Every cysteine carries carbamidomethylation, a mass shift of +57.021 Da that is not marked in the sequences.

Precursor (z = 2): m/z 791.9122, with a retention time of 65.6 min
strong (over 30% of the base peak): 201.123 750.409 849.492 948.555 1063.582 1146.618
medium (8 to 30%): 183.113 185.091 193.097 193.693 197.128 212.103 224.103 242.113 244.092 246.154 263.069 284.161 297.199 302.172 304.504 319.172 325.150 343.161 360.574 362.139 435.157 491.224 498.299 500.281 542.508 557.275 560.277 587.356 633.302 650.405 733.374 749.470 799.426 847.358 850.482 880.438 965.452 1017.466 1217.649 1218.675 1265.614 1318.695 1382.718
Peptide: TVTAM[Oxidation]DVVYALK[Succinyl]R
Reliability: fairly high, 90%
Formula: C69H115N17O23S
Precursor mass error: +1.6 ppm
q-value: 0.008
Protein match: Histone H4 (H4C1, P62805)
Protein positions: 81-93
Taxon: Homo sapiens
Fragment annotation: 183.113 is b2-H2O; 201.123 is b2; 263.069 is int M[Oxidation]D; 284.161 is b3-H2O; 302.172 is b3; 362.139 is int M[Oxidation]DV; 435.157 is int TAM[Oxidation]D; 587.356 is y4; 733.374 is y5-NH3; 750.409 is y5; 849.492 is y6; 948.555 is y7; 1063.582 is y8; 1146.618 is y9-CH4SO; 1382.718 is y11

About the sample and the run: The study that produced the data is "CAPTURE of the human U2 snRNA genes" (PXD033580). The sample was prepared from Homo sapiens. Experimental condition: strain: HEK293 stably expressing dCas9BAP and BirA; material: crosslinked chromatin; treatment: PSE guide RNA (G6); time: 24 h after guide transfection; extract: streptavidin pull-down of biotinylated dCas9. The proteins underwent trypsin digestion. MS2 spectra: HCD, acquired on Q Exactive.